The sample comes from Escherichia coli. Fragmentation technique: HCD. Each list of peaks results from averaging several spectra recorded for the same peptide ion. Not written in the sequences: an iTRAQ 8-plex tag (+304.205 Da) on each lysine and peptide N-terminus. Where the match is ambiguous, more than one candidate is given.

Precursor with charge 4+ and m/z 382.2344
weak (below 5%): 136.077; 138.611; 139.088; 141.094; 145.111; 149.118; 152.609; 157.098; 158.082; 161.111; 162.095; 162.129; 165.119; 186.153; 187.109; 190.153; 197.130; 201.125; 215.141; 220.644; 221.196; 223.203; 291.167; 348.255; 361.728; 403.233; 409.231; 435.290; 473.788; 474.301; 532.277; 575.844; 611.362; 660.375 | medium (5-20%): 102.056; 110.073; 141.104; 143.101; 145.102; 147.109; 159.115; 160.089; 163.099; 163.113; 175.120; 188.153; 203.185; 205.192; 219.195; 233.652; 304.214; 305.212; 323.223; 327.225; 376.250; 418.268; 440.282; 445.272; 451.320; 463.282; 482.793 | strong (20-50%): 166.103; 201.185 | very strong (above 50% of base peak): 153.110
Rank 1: ASVEIDRK
How sure: 99%
Runners-up: none in contention
Molecular formula: C52[13C]14H116N18[15N]2O20; Bond coverage: 7 of 7; Source protein: Large ribosomal subunit protein bL20 (rplT, P0A7L3); Protein positions: 86-93; Taxon: Escherichia coli; Residues whose order the peaks leave open: none
Assigned peaks: [(102.056, "immonium E"), (304.214, "y2++"), (305.212, "intact tag"), (348.255, "a1+"), (361.728, "y3++"), (376.250, "b1+"), (418.268, "y4++"), (435.290, "a2+"), (445.272, "b2-H2O+"), (451.320, "y1+"), (463.282, "b2+"), (473.788, "y5-H2O++"), (482.793, "y5++"), (575.844, "y7++")]